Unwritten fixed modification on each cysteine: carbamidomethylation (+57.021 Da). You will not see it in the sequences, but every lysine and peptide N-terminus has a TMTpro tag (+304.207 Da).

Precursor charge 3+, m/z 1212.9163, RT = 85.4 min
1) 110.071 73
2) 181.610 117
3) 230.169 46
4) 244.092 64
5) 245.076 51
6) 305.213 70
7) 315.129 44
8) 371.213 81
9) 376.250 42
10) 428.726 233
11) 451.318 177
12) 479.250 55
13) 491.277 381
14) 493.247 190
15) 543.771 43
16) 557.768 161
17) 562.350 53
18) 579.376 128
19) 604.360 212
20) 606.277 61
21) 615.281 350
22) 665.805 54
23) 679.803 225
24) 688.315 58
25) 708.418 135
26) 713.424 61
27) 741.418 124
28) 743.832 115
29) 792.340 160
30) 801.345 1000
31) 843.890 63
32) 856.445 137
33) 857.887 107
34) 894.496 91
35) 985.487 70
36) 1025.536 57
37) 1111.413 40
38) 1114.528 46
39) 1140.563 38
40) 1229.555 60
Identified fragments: 110.071 immonium H | 244.092 int QD | 245.076 int DE | 305.213 whole tag | 315.129 int AQD | 371.213 b4++ | 376.250 b1 | 428.726 b5++ | 451.318 y1 | 491.277 b2 | 493.247 b6++ | 557.768 b7++ | 562.350 y2-NH3 | 579.376 y2 | 604.360 b3 | 606.277 b8-H2O++ | 615.281 b8++ | 679.803 b9++ | 708.418 y3 | 713.424 a4 | 741.418 b4 | 743.832 b10++ | 792.340 b11-H2O++ | 801.345 b11++ | 856.445 b5 | 857.887 b12++ | 894.496 y4 | 985.487 b6 | 1025.536 y5 | 1114.528 b7 | 1140.563 y6 | 1229.555 b8
Best match: ADLHDEEDEQDILLAQDLEDMWEQK
Chance of being right: 99%
Mods: only the fixed ones
Elemental formula: C144[13C]14H244N34[15N]4O57S
Mass error: -4.5 ppm
Intensity explained: 91%
Bonds covered: 18 of 24
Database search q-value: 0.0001
Source protein: Large ribosomal subunit protein mL46 (MRPL46, Q9H2W6)
Residues: 103-127
Order not shown by the fragments: L13-E19

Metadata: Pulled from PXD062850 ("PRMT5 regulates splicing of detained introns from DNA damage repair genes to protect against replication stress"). Sample from Homo sapiens. Sample conditions: material: Merkel cell carcinoma cells. Digestion protease: trypsin. How were the spectra acquired? On Orbitrap Eclipse, using HCD.